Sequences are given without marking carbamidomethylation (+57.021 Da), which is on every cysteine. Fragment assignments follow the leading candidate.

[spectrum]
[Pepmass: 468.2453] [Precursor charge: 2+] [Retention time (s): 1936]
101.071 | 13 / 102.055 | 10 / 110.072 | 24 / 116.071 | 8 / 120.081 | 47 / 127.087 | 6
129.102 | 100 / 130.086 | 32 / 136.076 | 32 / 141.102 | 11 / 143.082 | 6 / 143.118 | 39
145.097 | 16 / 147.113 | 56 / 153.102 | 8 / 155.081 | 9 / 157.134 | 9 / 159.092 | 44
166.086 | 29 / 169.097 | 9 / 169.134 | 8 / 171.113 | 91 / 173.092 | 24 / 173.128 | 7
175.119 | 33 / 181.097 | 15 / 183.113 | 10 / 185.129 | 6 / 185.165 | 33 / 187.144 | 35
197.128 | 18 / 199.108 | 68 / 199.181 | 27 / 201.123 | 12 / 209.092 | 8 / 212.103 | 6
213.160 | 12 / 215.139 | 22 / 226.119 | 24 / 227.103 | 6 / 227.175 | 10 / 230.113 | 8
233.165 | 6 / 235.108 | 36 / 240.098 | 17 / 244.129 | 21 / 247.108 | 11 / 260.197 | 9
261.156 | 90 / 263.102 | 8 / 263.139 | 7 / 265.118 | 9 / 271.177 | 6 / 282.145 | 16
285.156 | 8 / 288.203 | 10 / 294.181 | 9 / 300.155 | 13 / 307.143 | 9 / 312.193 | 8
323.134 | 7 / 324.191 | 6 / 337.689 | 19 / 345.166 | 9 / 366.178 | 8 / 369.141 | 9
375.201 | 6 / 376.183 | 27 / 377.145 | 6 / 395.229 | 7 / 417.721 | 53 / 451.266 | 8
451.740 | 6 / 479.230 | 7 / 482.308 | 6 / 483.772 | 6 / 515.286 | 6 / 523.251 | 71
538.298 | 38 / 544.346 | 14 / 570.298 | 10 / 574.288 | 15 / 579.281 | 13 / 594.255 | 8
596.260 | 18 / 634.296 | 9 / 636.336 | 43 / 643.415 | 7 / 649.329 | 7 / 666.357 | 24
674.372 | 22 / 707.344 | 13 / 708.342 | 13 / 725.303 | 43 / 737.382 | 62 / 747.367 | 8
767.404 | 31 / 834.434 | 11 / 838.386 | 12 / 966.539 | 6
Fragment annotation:
147.113 → y1 +K
294.181 → y2 +F
523.251 → y4 +DN
636.336 → y5 +I
737.382 → y6 +T
834.434 → y7 +P
417.721 → y7²⁺
199.108 → b2 +TP
300.155 → b3 +T
129.102 → y1-H2O
130.086 → y1-NH3
181.097 → b2-H2O
282.145 → b3-H2O
395.229 → b4-H2O
171.113 → a2
312.193 → int PTI
377.145 → int DNF
120.081 → imm(F)
Assignment: TPTIDNFK (prob. 75%)

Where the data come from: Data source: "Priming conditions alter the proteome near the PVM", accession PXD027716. Organism(s): Mus musculus. Conditions of this sample: strain: T. gondii ME49 expressing GFP and luciferase; material: bone marrow-derived dendritic cells; treatment: Toxoplasma gondii infection; time: 2 h post-infection. Digestion was done with trypsin. Fragmentation was carried out by HCD, with Q Exactive HF as the instrument.